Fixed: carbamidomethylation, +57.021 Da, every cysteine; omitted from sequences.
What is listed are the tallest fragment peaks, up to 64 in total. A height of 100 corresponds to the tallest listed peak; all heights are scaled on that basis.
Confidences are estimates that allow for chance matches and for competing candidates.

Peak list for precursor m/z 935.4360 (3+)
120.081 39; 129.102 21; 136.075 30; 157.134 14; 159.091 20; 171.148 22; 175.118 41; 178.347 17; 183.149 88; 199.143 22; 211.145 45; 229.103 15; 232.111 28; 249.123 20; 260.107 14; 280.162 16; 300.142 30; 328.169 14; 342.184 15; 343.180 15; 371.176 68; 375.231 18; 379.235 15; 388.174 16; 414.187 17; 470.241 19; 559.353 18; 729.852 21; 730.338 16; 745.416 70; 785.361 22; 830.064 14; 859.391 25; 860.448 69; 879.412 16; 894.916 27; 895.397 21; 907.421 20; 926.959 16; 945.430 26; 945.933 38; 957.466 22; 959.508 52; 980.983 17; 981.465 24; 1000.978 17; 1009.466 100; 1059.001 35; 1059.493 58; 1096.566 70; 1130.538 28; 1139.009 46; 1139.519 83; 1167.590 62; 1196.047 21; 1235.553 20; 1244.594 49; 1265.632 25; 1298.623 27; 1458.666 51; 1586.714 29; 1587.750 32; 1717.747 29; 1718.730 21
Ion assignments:
175.118 y1 +R
375.231 y3 +TV
559.353 y5 +LA
745.416 y7 +GE
860.448 y8 +D
959.508 y9 +V
1096.566 y10 +H
1167.590 y11 +A
1298.623 y12 +M
1458.666 y13 +C
729.852 y13++
1586.714 y14 +Q
1717.747 y15 +M
859.391 y15++
894.916 y16++ +A
945.430 y17++ +T
1009.466 y19++ +GA
1059.001 y20++ +V
1139.009 y21++ +C
785.361 y14-NH3++
1235.553 y23-NH3++
300.142 b3-H2O
232.111 CV-CO internal
260.107 CV internal
342.184 MPI internal
470.241 PICV internal
945.933 y17++ isotope
1139.519 y21++ isotope
Potential peptides: {"VSMPICVGATAMQCMAHVDGELATVR": "99%"}
Calculated monoisotopic mass: 2803.2948 Da
Precursor error: -3.1 ppm
Explained intensity: 54%
Bond coverage: 17 of 25
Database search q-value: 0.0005
Observed mass: 2803.286 Da

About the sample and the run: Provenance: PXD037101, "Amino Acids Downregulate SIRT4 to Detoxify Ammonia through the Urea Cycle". Material from Mus musculus was analysed. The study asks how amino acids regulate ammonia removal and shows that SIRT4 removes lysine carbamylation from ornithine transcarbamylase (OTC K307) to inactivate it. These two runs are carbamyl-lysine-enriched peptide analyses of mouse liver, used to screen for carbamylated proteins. Conditions of this sample: material: liver; extract: carbamyl-lysine peptide immunoenrichment. Digest: trypsin. Which instrument and fragmentation? Orbitrap Fusion Lumos and HCD.